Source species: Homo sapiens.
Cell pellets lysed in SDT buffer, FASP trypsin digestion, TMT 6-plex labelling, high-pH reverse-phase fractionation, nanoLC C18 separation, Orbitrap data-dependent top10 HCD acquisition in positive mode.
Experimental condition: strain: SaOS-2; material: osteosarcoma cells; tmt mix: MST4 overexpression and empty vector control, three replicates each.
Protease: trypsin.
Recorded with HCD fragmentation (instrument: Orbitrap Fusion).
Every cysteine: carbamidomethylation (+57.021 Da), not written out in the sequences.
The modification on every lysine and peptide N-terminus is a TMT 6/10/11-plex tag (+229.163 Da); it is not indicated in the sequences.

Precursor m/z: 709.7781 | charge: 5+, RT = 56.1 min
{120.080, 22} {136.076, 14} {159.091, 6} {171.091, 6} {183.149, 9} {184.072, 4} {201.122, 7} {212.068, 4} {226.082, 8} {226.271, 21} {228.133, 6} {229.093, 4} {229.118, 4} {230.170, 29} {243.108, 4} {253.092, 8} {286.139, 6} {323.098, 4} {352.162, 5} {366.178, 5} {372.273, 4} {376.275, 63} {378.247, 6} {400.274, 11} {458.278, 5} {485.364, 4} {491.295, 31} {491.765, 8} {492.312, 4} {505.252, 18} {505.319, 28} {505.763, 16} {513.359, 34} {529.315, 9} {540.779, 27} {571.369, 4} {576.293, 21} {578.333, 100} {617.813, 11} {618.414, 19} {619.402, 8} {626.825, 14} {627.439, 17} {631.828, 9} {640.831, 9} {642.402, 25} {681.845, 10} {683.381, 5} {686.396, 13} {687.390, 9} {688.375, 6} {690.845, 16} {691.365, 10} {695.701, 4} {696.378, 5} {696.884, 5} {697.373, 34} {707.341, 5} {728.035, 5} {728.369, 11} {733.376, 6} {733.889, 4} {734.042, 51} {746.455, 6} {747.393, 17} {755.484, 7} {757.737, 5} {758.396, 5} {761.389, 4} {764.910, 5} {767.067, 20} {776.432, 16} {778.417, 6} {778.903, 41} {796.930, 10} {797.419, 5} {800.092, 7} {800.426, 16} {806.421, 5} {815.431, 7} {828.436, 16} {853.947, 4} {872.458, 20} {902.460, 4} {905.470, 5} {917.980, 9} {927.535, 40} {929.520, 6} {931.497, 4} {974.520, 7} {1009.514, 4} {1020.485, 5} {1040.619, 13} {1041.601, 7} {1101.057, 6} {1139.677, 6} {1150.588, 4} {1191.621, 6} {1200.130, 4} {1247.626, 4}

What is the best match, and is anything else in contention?
DLIDEGHAATQLVNQLHDVVVENNLSDK - secure

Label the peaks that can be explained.
m/z 376.275: y1
m/z 491.295: y2
m/z 578.333: y3
m/z 458.278: b2
m/z 571.369: b3
m/z 686.396: b4
m/z 815.431: b5
m/z 872.458: b6
m/z 1009.514: b7
m/z 505.252: b7++
m/z 540.779: b8++
m/z 576.293: b9++
m/z 626.825: b10++
m/z 690.845: b11++
m/z 747.393: b12++
m/z 796.930: b13++
m/z 853.947: b14++
m/z 917.980: b15++
m/z 974.520: b16++
m/z 695.701: b17+++
m/z 734.042: b18+++
m/z 767.067: b19+++
m/z 800.092: b20+++
m/z 797.419: b5-H2O
m/z 617.813: b10-H2O++
m/z 681.845: b11-H2O++
m/z 201.122: internal LS
m/z 228.133: internal NL
m/z 229.093: internal NN
m/z 229.118: internal ID
m/z 243.108: internal NQ
m/z 253.092: internal HD
m/z 352.162: internal HDV
m/z 366.178: internal LHD
m/z 230.170: tag ion
m/z 800.426: b20+++ M+1

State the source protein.
Replication factor C subunit 4 (RFC4, P35249), residues 295 to 322.

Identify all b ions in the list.
b2, b3, b4, b5, b6, b7, b8, b9, b10, b11, b12, b13, b14, b15, b16, b17, b18, b19 and b20.

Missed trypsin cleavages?
Missed sites: 0.

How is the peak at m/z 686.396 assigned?
The ion b4 gives the peak at m/z 686.396; it corresponds to the first 4 residues (DLID), charge 1+.